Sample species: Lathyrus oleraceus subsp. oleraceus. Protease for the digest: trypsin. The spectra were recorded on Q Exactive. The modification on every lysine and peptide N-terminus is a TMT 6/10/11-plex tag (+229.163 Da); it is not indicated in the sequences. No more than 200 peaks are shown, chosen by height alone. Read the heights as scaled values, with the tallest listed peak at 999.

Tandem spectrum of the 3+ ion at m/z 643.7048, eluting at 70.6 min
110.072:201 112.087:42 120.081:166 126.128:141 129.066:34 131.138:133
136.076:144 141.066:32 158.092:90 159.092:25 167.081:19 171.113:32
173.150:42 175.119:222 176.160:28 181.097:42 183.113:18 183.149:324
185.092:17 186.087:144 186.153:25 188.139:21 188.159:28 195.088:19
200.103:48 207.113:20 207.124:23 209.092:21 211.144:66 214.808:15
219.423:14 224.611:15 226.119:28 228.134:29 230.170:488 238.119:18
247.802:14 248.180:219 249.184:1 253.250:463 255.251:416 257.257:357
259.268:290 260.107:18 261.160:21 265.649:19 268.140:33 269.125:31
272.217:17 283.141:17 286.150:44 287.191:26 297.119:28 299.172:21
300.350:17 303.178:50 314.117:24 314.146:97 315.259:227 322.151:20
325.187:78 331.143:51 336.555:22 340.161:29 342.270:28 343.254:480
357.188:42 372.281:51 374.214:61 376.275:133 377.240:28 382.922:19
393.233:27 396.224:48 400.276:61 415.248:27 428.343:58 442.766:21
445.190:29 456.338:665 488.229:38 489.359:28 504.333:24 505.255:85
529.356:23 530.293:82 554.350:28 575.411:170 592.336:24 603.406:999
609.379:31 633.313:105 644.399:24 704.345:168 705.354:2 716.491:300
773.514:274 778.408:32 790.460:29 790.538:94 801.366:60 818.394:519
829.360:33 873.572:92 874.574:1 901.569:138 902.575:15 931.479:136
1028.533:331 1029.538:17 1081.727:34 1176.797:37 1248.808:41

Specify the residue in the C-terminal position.
Arginine, symbol R.

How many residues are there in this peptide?
The peptide is 15 residues long.

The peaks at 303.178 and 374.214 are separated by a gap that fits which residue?
A gap of 71.036 fits alanine (A), residue mass 71.037.

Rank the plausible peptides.
IIFIGQPINAQMAQR
Certainty: 99%
Competing matches: none close

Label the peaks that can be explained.
m/z 175.119: y1 +R
m/z 303.178: y2 +Q
m/z 374.214: y3 +A
m/z 505.255: y4 +M
m/z 633.313: y5 +Q
m/z 704.345: y6 +A
m/z 818.394: y7 +N
m/z 931.479: y8 +I
m/z 1028.533: y9 +P
m/z 343.254: b1 +I
m/z 456.338: b2 +I
m/z 603.406: b3 +F
m/z 716.491: b4 +I
m/z 773.514: b5 +G
m/z 901.569: b6 +Q
m/z 158.092: y1-NH3
m/z 286.150: y2-NH3
m/z 357.188: y3-NH3
m/z 488.229: y4-NH3
m/z 801.366: y7-NH3
m/z 315.259: a1
m/z 428.343: a2
m/z 575.411: a3
m/z 873.572: a6
m/z 171.113: IG internal
m/z 183.149: PI-CO internal
m/z 186.087: GQ internal
m/z 200.103: AQ internal
m/z 211.144: PI internal
m/z 226.119: QP internal
m/z 228.134: IN internal
m/z 260.107: QM internal
m/z 261.160: IF internal
m/z 283.141: GQP internal
m/z 299.172: IGQ internal
m/z 314.146: NAQ internal
m/z 325.187: PIN internal
m/z 331.143: AQM internal
m/z 396.224: IGQP internal
m/z 445.190: NAQM internal
m/z 112.087: imm. R-NH3
m/z 120.081: imm. F
m/z 230.170: whole tag
m/z 126.128: tag reporter
m/z 131.138: tag reporter
m/z 705.354: y6 isotope
m/z 874.574: a6 isotope
m/z 902.575: b6 isotope
m/z 1029.538: y9 isotope

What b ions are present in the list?
b1, b2, b3, b4, b5 and b6.

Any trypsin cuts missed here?
Zero missed sites.

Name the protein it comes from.
ATP-dependent Clp protease proteolytic subunit (KIW84_074315, A0A9D4VTQ9, Pisum sativum), residues 109 to 123 (shared; other genes: 1).